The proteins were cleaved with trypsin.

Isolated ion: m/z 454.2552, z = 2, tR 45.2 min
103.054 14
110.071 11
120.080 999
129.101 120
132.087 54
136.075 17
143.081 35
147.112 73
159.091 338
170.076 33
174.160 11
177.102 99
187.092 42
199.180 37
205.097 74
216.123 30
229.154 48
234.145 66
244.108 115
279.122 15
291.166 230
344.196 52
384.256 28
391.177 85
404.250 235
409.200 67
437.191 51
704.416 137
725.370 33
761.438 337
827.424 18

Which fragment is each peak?
147.112 → y1 +K
234.145 → y2 +S
291.166 → y3 +G
404.250 → y4 +I
205.097 → b2 +FG
391.177 → b3 +W
129.101 → y1-H2O
177.102 → a2
244.108 → internal GW
120.080 → immonium F
159.091 → immonium W

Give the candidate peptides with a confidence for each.
FGWIIGSK, 99%

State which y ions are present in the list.
y1, y2, y3 and y4.

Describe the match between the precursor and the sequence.
Theoretical m/z 454.2554; mass error -0.5 ppm.

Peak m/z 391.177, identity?
m/z 391.177, ion b3, the first 3 residues (FGW), charge 1+.

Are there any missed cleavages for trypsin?
None were missed.